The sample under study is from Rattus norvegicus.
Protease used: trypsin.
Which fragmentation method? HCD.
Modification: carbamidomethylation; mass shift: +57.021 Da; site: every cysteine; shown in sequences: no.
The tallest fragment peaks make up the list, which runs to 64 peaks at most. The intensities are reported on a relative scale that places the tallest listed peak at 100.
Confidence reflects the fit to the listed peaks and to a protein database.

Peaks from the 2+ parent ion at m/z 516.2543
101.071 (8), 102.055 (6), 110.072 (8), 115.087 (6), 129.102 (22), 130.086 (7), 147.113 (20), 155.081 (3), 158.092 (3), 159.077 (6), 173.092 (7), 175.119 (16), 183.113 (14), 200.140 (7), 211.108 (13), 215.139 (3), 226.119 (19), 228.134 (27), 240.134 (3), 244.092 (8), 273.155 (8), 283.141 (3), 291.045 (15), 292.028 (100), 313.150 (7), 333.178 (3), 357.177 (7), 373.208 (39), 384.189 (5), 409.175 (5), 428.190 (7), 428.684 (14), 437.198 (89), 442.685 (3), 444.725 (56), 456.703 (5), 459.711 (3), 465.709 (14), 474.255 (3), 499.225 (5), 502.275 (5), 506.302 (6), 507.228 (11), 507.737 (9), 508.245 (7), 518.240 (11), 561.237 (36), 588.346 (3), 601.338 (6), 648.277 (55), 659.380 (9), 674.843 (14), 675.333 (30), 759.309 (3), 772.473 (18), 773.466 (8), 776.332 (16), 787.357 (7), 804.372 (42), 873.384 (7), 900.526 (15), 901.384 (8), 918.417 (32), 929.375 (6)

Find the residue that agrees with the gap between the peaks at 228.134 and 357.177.
They sit 129.043 apart, and that matches glutamate (E) (residue mass 129.043).

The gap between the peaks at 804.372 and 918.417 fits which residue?
The observed gap, 114.045, agrees with the residue mass of asparagine (N), 114.043.

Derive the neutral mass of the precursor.
Neutral mass: 1030.494 Da; formula: (m/z − 1.00728) × 2.

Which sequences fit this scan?
LNENSTPEK
Estimated confidence: very strong

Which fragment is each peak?
ion	m/z
y7	804.372
y3	373.208
y8	918.417
y6	675.333
b2	228.134
y1-H2O	129.102
y1	147.113
b2-NH3	211.108
precursor-NH3^2	507.737
y8-NH3	901.384
a2	200.140
y1-NH3	130.086
b3	357.177
imm. E	102.055
y4	474.255
y8^2	459.711

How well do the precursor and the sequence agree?
Compared with the calculated m/z (516.2538), the error amounts to +0.9 ppm.

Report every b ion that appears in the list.
b2 and b3.